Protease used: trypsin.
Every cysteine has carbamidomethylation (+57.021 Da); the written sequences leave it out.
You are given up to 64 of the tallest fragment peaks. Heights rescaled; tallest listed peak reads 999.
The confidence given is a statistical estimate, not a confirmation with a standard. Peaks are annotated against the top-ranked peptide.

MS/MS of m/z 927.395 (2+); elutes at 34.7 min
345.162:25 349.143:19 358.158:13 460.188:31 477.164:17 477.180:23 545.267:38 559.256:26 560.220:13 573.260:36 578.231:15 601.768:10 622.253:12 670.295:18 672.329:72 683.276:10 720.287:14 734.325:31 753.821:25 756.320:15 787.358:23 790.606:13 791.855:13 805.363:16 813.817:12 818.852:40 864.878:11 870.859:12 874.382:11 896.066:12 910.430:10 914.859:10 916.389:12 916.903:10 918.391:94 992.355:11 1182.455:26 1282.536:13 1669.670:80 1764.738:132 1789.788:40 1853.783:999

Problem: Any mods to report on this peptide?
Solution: Modified: yes (oxidation on M10).

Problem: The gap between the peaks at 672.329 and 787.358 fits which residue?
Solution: A gap of 115.029 fits aspartate (D), residue mass 115.027.

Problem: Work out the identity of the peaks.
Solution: 345.162 b3, 460.188 b4, 477.180 y4, 560.220 y5-H2O, 573.260 b5, 578.231 y5, 672.329 b6, 734.325 y6, 753.821 b13++, 787.358 b7, 870.859 y15++, 918.391 p-H2O++, 1182.455 y10, 1669.670 y14, 1764.738 b15, 1853.783 p

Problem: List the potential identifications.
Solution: IACDLVDEGM(+15.99)RTEEEA 99%